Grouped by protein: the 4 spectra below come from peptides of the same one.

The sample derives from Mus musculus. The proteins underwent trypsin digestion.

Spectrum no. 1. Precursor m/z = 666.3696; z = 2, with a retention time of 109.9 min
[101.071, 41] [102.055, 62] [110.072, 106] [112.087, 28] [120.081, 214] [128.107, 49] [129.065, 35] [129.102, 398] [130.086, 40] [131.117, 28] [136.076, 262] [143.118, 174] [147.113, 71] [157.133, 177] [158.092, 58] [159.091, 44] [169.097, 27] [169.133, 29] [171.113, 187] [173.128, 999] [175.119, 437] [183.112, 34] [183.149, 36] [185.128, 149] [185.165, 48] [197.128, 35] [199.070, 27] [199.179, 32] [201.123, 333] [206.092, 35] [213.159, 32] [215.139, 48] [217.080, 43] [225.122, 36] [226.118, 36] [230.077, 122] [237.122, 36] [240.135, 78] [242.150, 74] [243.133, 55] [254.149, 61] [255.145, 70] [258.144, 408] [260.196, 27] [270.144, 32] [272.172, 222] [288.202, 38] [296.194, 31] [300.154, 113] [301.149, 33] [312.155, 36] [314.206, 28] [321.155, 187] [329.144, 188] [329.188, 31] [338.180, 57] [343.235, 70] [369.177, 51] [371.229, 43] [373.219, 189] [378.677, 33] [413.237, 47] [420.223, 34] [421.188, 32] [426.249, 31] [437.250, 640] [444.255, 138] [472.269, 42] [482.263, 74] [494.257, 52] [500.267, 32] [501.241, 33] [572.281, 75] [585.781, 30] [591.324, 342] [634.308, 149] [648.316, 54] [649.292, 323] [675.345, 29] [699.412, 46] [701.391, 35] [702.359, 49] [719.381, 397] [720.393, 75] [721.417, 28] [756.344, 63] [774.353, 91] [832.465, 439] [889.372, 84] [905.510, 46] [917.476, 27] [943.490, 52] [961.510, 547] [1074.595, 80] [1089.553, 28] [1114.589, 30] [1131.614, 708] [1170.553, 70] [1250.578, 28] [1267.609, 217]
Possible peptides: {"SIGLELQFATPR": 0.99}
Annotation: imm. Q (101.07) | imm. E (102.06) | imm. R-NH3 (112.09) | imm. F (120.08) | internal IG-CO (143.12) | y1-NH3 (158.09) | internal IG (171.11) | a2 (173.13) | y1 (175.12) | b2-H2O (183.11) | b2 (201.12) | internal LE-CO (215.14) | internal LE-H2O (225.12) | b3-H2O (240.14) | internal LQ (242.15) | internal LE (243.13) | y2-NH3 (255.15) | b3 (258.14) | internal ATP (270.14) | y2 (272.17) | internal GLE (300.15) | a4 (343.24) | b4 (371.23) | y3 (373.22) | internal IGLE (413.24) | y4-H2O (426.25) | y4 (444.26) | b5-H2O (482.26) | b5 (500.27) | y5 (591.32) | y6-NH3 (702.36) | y6 (719.38) | y7 (832.47) | y8-H2O (943.49) | y8 (961.51) | y9 (1074.60) | y10-NH3 (1114.59) | y10 (1131.61)

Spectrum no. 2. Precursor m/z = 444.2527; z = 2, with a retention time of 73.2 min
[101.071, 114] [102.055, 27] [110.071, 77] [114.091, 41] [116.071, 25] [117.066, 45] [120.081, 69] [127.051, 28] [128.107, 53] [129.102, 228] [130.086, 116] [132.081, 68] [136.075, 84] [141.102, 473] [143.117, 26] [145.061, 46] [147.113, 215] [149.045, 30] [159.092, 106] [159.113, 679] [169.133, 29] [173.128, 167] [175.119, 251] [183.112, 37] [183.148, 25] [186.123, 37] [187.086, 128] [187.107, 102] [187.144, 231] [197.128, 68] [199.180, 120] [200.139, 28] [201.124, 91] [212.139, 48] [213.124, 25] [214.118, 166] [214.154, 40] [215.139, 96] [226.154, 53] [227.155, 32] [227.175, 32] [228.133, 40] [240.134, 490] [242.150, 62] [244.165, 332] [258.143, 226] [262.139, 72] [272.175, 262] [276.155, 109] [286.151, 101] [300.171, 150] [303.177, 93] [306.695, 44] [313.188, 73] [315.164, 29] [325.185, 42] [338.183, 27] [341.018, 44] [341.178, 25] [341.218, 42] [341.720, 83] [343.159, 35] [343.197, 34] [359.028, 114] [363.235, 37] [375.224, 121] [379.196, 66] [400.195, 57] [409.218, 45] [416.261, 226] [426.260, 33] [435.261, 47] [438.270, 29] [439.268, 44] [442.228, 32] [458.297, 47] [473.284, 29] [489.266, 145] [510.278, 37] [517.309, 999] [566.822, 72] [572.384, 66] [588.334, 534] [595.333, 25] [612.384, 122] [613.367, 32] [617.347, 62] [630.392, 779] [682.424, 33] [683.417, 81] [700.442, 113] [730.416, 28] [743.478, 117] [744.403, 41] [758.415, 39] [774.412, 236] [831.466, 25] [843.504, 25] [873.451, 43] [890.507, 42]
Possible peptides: {"LWVNVEK": 0.99}
Annotation: imm. E (102.06) | y1-H2O (129.10) | y1-NH3 (130.09) | y1 (147.11) | imm. W (159.09) | y2-H2O (258.14) | a2 (272.18) | y2 (276.16) | b2 (300.17) | internal VNV (313.19) | internal NVE (343.16) | y3 (375.22) | y6-NH3 2+ (379.20) | internal WVN (400.20) | internal VNVE (442.23) | y4 (489.27) | y5 (588.33) | y6 (774.41)

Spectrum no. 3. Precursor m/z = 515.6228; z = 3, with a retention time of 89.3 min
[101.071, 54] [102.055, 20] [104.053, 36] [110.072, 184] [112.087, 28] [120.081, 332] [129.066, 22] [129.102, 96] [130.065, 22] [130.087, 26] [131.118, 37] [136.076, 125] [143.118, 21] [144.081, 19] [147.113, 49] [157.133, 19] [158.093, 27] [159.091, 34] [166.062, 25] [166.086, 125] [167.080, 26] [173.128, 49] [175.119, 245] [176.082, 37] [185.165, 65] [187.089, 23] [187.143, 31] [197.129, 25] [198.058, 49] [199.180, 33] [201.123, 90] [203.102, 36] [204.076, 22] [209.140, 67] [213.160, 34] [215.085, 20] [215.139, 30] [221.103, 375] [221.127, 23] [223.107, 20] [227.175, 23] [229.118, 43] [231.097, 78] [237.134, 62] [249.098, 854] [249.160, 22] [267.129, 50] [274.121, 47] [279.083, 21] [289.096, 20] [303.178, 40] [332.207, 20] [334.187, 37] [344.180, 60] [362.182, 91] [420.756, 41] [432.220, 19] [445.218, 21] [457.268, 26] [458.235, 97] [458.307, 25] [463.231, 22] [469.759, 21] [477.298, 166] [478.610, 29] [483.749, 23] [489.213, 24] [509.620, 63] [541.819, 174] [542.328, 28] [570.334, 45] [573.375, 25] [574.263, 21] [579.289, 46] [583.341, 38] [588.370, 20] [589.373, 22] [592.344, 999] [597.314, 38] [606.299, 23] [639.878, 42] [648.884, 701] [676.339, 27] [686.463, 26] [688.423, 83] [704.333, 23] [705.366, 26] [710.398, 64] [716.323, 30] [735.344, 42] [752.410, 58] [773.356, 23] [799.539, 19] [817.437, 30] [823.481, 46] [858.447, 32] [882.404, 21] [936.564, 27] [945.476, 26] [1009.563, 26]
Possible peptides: {"(pyro)-QHITELIIRPGER": 0.99}
Annotation: imm. Q (101.07) | imm. E (102.06) | imm. H (110.07) | imm. R-NH3 (112.09) | y1-NH3 (158.09) | y1 (175.12) | internal IT-CO (187.14) | internal IT-H2O (197.13) | internal LI-CO (199.18) | internal TE-CO (203.10) | internal IT (215.14) | a2 (221.10) | internal LI (227.18) | internal TE (231.10) | b2 (249.10) | a3 (334.19) | b6-H2O 2+ (344.18) | b3 (362.18) | y7 2+ (420.76) | b4-H2O (445.22) | internal ITEL (457.27) | y4 (458.24) | b4 (463.23) | y8 2+ (477.30) | y12 3+ (478.61) | precursor-H2O 3+ (509.62) | y9 2+ (541.82) | b5-H2O (574.26) | y10-H2O 2+ (583.34) | y10 2+ (592.34) | y5-NH3 (597.31) | y11-H2O 2+ (639.88) | y11 2+ (648.88) | y6-NH3 (710.40) | y7-NH3 (823.48) | y8-NH3 (936.56)

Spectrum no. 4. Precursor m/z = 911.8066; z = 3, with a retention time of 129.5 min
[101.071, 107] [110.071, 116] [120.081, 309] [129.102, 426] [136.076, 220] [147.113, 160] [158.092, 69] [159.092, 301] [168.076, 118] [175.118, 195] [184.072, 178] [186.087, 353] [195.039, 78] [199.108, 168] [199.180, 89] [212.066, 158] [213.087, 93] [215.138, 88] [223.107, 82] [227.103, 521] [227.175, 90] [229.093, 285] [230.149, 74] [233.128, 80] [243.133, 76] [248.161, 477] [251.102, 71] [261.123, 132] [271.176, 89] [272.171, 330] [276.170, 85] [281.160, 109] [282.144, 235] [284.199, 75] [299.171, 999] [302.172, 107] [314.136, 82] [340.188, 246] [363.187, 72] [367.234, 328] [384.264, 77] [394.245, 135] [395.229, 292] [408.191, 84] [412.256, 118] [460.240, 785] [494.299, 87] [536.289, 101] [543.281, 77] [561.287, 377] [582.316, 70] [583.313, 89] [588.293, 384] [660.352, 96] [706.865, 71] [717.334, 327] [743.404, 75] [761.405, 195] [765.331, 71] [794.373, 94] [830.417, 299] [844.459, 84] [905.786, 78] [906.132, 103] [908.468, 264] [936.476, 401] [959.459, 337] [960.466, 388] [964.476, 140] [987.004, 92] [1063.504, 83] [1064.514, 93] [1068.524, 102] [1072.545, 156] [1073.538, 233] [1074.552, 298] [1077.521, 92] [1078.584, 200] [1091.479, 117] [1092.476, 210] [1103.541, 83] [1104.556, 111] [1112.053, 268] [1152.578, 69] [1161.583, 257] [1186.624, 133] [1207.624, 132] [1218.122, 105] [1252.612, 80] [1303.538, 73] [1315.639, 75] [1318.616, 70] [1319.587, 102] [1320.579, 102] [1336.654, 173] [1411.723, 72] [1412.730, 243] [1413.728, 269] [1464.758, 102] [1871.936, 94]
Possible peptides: {"QGLIVSYTPYFKEEGIFTVTPDTK": 0.99}
Annotation: a1 (101.07) | imm. F (120.08) | y1-H2O (129.10) | imm. Y (136.08) | y1 (147.11) | a2 (158.09) | b2-H2O (168.08) | b2 (186.09) | internal TP (199.11) | internal LI-CO (199.18) | internal PD (213.09) | internal SY-CO (223.11) | internal LI (227.18) | y2-H2O (230.15) | internal PY-CO (233.13) | y2 (248.16) | internal SY (251.10) | internal PY (261.12) | a3 (271.18) | internal FK (276.17) | b3-H2O (281.16) | b3-NH3 (282.14) | internal GLI (284.20) | b3 (299.17) | internal TVT (302.17) | internal TPD (314.14) | y3 (363.19) | b4-H2O (394.25) | b4-NH3 (395.23) | internal PYF (408.19) | b4 (412.26) | y4 (460.24) | b5-NH3 (494.30) | internal PYFK (536.29) | y5-H2O (543.28) | y5 (561.29) | y6 (660.35) | b7-H2O (743.40) | internal PYFKEE (794.37) | b8-H2O (844.46) | precursor-NH3 3+ (906.13) | y8 (908.47) | y16 2+ (936.48) | b17 2+ (987.00) | y18 2+ (1068.52) | y10 (1078.58) | y19-NH3 2+ (1103.54) | y19 2+ (1112.05) | y20-H2O 2+ (1152.58) | y20 2+ (1161.58) | y11 (1207.62) | y21 2+ (1218.12) | b11-NH3 (1252.61) | y12 (1336.65) | y13 (1464.76) | y16 (1871.94)
Likely co-fragmented peptide: NNPETNKYDGWPELLELEGC(cam)VPR (3+, m/z 910.77): y1 (175.12) | b2 (229.09) | y2 (272.17) | y5 (588.29) | y6 (717.33) | y7 (830.42) | y8 (959.46) | y9 (1072.55) | y12 (1411.72)

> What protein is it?
CUB domain-containing protein 1 (Cdcp1, Q5U462).

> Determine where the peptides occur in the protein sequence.
QHITELIIRPGER (63-75), SIGLELQFATPR (134-145), LWVNVEK (407-413), QGLIVSYTPYFKEEGIFTVTPDTK (531-554).

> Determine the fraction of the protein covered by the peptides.
In residues: 56 of 833, or 7%.